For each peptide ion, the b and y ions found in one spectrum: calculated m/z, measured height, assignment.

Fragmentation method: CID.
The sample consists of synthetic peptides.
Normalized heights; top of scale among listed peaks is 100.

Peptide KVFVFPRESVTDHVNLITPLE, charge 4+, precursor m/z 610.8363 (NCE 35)
188.123 1 b3++
228.171 1 b2+
261.145 2 y2+
292.181 1 b7+++
311.192 1 b5++
335.196 1 b8+++
358.197 19 y3+
364.206 1 b9+++
375.239 1 b3+
459.245 5 y4+
474.307 1 b4+
502.290 1 b8++
514.940 1 b13+++
545.806 1 b9++
547.963 1 b14+++
572.329 1 y5+
575.809 1 y10++
585.977 1 b15+++
595.340 1 b10++
621.376 1 b5+
623.672 6 b16+++
626.333 1 y11++
645.864 1 b11++
656.346 1 y17+++
661.367 1 b17+++
675.867 1 y12++
685.413 1 y6+
689.369 100 y18+++
703.377 1 b12++
718.429 1 b6+
719.383 1 y13++
738.392 2 y19+++
771.414 2 y20+++
771.907 1 b13++
799.456 1 y7+
821.441 1 b14++
874.530 1 b7+
878.462 1 b15++
898.524 1 y8+
910.481 1 y16++
935.005 2 b16++
991.547 11 b17++
1003.572 1 b8+
1033.549 4 y18++
1035.583 1 y9+
1042.070 12 b18++
1090.597 1 b19++
1090.604 1 b9+
1150.610 1 y10+
1156.618 1 y20++
1189.673 1 b10+
1405.747 1 b12+

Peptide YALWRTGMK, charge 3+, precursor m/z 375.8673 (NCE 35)
139.580 1 y2++
147.113 1 y1+
218.615 1 y4++
235.108 13 b2+
278.153 1 y2+
296.665 1 y5++
335.175 1 y3+
348.192 1 b3+
389.705 12 y6++
396.214 1 b6++
424.724 1 b7++
436.222 1 y4+
446.247 100 y7++
481.766 46 y8++
490.245 1 b8++
534.271 1 b4+
592.324 1 y5+
690.372 1 b5+
778.403 1 y6+
791.420 1 b6+
848.441 1 b7+

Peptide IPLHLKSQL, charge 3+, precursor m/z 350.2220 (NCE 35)
132.102 1 y1+
211.144 2 b2+
231.147 1 b4++
238.147 1 y4++
260.160 1 y2+
287.689 1 b5++
294.689 1 y5++
324.228 1 b3+
347.193 1 y3+
363.219 2 y6++
395.253 1 b7++
419.761 6 y7++
461.287 1 b4+
468.287 100 y8++
475.287 1 y4+
574.371 1 b5+
588.372 1 y5+
702.466 1 b6+
725.430 1 y6+
789.498 1 b7+
838.515 1 y7+

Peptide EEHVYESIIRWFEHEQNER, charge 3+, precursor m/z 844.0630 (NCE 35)
259.092 1 b2+
304.162 1 y2+
338.156 1 y5++
394.167 1 b6++
396.151 5 b3+
406.686 4 y6++
418.204 1 y3+
437.682 1 b7++
471.207 1 y7++
494.225 1 b8++
495.220 3 b4+
544.741 1 y8++
546.263 4 y4+
628.817 1 b10++
637.781 2 y9++
658.283 3 b5+
675.306 4 y5+
715.832 10 y10++
721.857 1 b11++
772.374 11 y11++
787.326 3 b6+
795.391 3 b12++
812.365 13 y6+
828.916 6 y12++
859.912 1 b13++
872.432 22 y13++
874.358 3 b7+
928.442 3 b14++
936.953 14 y14++
941.407 6 y7+
987.442 1 b8+
1018.485 100 y15++
1056.992 1 b16++
1068.019 35 y16++
1088.476 3 y8+
1100.526 1 b9+
1114.014 1 b17++
1136.548 6 y17++
1178.535 2 b18++
1256.627 1 b10+
1274.555 2 y9+
1430.656 1 y10+
1442.706 1 b11+
1543.740 1 y11+
1589.775 1 b12+
1656.824 1 y12+
1718.817 1 b13+